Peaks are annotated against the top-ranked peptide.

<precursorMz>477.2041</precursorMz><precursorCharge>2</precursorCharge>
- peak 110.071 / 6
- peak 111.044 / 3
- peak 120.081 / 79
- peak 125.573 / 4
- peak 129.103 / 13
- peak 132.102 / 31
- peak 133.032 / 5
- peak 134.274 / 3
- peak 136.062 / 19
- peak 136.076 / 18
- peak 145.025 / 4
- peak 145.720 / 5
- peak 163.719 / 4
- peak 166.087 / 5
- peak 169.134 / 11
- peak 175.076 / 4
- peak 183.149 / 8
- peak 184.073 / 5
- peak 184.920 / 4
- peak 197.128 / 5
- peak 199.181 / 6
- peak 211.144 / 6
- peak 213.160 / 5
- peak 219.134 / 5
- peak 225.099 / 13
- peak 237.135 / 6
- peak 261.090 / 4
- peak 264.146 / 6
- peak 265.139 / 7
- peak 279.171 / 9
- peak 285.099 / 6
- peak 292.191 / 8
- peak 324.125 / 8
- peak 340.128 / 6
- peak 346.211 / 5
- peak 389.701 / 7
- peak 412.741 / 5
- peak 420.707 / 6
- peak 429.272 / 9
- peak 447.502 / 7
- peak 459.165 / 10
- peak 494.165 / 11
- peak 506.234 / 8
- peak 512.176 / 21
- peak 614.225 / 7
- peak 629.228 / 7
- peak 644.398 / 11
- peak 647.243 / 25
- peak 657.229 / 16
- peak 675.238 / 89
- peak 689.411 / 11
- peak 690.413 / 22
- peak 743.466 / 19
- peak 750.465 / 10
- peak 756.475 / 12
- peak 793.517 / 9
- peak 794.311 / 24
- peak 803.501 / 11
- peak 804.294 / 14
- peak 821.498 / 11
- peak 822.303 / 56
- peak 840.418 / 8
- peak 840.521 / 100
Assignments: y1 (132.102) | y2 (279.171) | b2 (225.099) | b3 (340.128) | b5 (512.176) | b6 (675.238) | b7 (822.303) | b5-H2O (494.165) | b6-H2O (657.229) | b7-H2O (804.294) | a6 (647.243) | a7 (794.311) | immonium H (110.071) | immonium F (120.081) | immonium Y (136.076)
Rank 1: SHDGDYFI
How sure: 99%
Modified residues: none
Theoretical neutral mass: 952.3927 Da
Mass error: +1.0 ppm
Explained intensity: 47%
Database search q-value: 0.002
Protein's organism: Homo sapiens
Observed mass: 952.394 Da

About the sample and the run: Organism of origin: Homo sapiens. Experimental condition: material: primary tumor tissue (colon); clinical group: colorectal adenocarcinoma; extract: HLA class I peptides (W6/32 immunoprecipitation). Protease treatment was omitted before the peptides were measured. Recorded on Orbitrap Ascend.